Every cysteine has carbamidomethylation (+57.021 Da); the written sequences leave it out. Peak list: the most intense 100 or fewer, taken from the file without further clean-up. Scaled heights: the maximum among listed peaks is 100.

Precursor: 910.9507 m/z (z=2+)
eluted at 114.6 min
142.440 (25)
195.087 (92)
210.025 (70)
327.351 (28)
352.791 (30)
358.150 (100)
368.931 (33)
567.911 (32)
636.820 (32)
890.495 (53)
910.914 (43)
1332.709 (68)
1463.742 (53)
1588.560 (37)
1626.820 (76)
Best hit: GHYMSGGQLLCPVVFR - good
Modifications: only the fixed ones
Elemental formula: C81H125N23O21S2
Precursor mass error: +0.4 ppm
Cleavages seen: 4 of 15
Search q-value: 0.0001
Order taken from the database: G1-H2, S5-L9, L10-R16
Peak identities: b2 (195.087), b3 (358.150), y7 (890.495), y12 (1332.709), y13 (1463.742), y14 (1626.820)

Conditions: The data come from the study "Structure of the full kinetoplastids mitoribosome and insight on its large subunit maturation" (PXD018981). Organisms in this study: Leishmania tarentolae and Trypanosoma cruzi cruzi. Proteolytic enzyme: trypsin. Analysis was carried out on Q Exactive.